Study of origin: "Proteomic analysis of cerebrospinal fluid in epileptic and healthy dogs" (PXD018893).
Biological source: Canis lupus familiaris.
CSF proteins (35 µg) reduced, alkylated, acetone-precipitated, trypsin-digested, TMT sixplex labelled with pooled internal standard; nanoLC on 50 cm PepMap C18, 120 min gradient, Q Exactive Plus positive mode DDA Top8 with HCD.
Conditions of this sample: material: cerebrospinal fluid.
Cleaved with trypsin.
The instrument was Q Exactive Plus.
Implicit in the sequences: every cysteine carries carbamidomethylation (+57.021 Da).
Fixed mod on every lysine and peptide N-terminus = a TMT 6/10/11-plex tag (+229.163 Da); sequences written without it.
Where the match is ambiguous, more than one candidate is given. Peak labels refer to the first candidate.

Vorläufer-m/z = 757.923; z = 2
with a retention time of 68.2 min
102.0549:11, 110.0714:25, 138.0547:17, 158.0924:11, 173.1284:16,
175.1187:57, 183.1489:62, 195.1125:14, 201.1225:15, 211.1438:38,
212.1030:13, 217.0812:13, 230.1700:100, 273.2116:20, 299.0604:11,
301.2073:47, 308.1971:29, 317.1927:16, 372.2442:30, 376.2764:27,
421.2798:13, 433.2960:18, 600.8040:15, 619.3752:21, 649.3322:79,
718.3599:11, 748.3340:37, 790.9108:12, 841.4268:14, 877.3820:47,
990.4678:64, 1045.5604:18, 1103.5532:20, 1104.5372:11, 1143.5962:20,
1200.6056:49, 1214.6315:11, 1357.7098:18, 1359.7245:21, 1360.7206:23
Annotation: {"175.1187": "y(1)", "1143.5962": "y(10)", "1214.6315": "y(11)", "301.2073": "b(1)", "372.2442": "b(2)", "841.4268": "b(6)", "158.0924": "y(1)-NH3", "273.2116": "a(1)", "102.0549": "imm E", "230.1700": "whole tag"}
Leading candidate: AAPNEEISVTVR [fairly confident, 90%]
Mods: only the fixed ones
Elemental formula: C62[13C]4H112N17[15N]O22
Monoisotopic mass: 1513.8303 Da
Intensity explained: 29%
Bonds covered: 4 of 11
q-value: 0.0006
Order not shown by the fragments: P3-E6, I7-V11